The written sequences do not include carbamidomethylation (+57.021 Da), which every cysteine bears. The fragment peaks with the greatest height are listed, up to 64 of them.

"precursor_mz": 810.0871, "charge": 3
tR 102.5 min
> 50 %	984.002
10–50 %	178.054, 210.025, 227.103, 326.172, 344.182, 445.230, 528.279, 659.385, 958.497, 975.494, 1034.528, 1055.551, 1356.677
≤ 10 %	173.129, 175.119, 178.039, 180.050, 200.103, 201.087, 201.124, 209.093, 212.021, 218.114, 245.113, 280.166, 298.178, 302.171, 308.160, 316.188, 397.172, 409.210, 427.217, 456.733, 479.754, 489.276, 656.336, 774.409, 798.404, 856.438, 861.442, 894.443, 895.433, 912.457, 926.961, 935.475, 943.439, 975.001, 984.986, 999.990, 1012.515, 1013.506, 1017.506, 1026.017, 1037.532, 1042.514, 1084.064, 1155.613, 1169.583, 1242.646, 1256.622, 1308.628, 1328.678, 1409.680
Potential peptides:
  TTVTRSAGRELSNPPSDGISNLR: 75%
Ions assigned:
175.12  y1
489.28  y4
659.39  y6
861.44  y8
958.50  y9
479.75  y9^2
1055.55  y10
528.28  y10^2
1169.58  y11
1256.62  y12
856.44  y16^2
935.48  y18^2
302.17  b3
280.17  b5^2
774.41  b8
1037.53  y10-H2O
926.96  y18-NH3^2
1155.61  b11-NH3
1242.65  b12-NH3
1356.68  b13-NH3
397.17  int. PPSD

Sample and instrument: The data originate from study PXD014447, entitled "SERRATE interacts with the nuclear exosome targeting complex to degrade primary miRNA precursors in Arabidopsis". The biological material was derived from Arabidopsis thaliana. Flowers ground in liquid nitrogen, lysed, anti-GFP or anti-FLAG magnetic microbead IP (μMACS), elution, trypsin digestion; nanoLC-MS/MS on EASY-nanoLC-1000 with Q Exactive Plus; Mascot/Proline, spectral counting. Protein cleavage by trypsin.